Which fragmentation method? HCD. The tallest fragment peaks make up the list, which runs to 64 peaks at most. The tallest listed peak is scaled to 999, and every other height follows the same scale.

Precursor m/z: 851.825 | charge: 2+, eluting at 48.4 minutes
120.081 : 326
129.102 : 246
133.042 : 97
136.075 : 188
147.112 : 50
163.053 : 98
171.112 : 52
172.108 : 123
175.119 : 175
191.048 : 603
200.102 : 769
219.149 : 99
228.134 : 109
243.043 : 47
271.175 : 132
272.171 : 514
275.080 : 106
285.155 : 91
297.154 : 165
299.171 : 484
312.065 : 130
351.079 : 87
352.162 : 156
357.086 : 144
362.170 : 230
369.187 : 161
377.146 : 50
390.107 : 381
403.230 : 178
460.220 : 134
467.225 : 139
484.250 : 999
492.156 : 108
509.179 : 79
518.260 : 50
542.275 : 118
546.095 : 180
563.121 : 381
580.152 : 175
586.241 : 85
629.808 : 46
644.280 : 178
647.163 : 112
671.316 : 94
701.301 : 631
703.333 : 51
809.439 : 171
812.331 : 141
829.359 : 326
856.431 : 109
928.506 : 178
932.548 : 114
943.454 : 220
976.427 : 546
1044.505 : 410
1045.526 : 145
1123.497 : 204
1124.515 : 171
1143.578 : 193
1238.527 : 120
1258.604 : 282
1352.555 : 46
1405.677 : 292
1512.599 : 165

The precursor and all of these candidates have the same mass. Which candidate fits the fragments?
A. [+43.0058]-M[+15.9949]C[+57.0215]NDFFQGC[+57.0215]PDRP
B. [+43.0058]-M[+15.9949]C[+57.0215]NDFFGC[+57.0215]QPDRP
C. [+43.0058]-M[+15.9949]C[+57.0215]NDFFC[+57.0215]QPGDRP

[+43.0058]-M[+15.9949]C[+57.0215]NDFFQGC[+57.0215]PDRP, choice A. Ion matches (b and y): 13 for A, 11 for B and 10 for C.

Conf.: very high, 99%
Fragment assignments: {"484.25": "y4", "701.30": "y6", "191.05": "b1", "976.43": "y8", "272.17": "y2", "563.12": "b4-17", "390.11": "int(C[+57.0215]ND)", "120.08": "imm(F)", "829.36": "y7", "1123.50": "y9", "644.28": "y5", "580.15": "b4", "1512.60": "y12", "369.19": "y3-18", "812.33": "y7-17", "467.23": "y4-17", "1238.53": "y10", "275.08": "int(C[+57.0215]N)", "163.05": "a1", "133.04": "imm(C(cam))", "351.08": "b2", "377.15": "int(NDF)", "1352.56": "y11"}